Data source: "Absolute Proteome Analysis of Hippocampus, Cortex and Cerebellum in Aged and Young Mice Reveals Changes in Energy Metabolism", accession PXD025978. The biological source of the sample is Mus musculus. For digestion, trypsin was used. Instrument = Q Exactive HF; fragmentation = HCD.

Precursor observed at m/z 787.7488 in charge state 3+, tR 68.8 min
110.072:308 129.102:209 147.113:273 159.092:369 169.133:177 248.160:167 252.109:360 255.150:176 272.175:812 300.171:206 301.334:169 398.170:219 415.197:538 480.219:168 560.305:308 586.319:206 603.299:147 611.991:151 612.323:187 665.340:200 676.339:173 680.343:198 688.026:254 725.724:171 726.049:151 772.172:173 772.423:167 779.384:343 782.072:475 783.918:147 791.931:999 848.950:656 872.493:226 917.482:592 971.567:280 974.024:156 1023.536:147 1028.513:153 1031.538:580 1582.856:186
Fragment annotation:
147.113,y1 +K
248.160,y2 +T
560.305,y5 +PQS
872.493,y8 +GRV
971.567,y9 +V
1582.856,y15
791.931,y15++
848.950,y16++ +N
917.482,y17++ +H
974.024,y18++ +I
1031.538,y19++ +D
688.026,y19+++
725.724,y20+++ +I
300.171,b2 +WI
415.197,b3 +D
665.340,b5 +IH
779.384,b6 +N
129.102,y1-H2O
272.175,a2
782.072,parent-NH3+++
252.109,internal HN
480.219,internal DIHN
110.072,Imm-H
159.092,Imm-W
Match: WIDIHNPATNEVVGRVPQSTK
Probability: 99%
Chemical formula: C104H165N31O32 | Error: +0.4 ppm | Backbone bonds with an ion: 11 of 20 | Precursor neutral mass: 2360.225 Da